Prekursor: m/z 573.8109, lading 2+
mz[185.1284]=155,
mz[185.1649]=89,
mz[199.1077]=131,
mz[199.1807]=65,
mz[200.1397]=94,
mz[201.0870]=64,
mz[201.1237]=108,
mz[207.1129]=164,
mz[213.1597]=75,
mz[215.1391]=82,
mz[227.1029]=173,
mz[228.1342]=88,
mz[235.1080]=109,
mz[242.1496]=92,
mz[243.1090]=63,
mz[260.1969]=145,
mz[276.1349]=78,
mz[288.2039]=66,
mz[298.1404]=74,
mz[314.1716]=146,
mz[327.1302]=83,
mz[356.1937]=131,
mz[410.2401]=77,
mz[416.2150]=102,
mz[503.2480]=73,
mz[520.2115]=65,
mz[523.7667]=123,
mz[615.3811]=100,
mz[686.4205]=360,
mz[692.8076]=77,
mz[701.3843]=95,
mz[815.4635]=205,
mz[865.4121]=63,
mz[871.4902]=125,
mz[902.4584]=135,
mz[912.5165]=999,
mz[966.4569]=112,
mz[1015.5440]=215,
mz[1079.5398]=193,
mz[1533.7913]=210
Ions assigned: {"912.52": "y8", "686.42": "y6", "815.46": "y7", "207.11": "a2", "314.17": "EAI internal", "260.20": "y2", "356.19": "IQN internal", "235.11": "b2", "615.38": "y5", "298.14": "PEA internal"}
Best candidate: FSPEAIQNIK
Certainty: near certain, 99%
Mods: none
Elemental formula: C52H83N13O16
Calculated monoisotopic mass: 1145.6081 Da
Error: -0.7 ppm
Intensity explained: 43%
Bonds covered: 5 of 9
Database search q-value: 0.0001
Observed mass: 1145.607 Da
Order not fixed by the main ion series: F1-S2, I6-N8, I9-K10

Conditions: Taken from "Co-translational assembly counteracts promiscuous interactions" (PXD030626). The sample under study is from Saccharomyces cerevisiae. Experimental condition: material: affinity pull-down eluate. The protease used was trypsin. Analysis was carried out on Orbitrap Fusion Lumos. Fragment m/z values are singly charged equivalents where a charge could be assigned, and as recorded otherwise.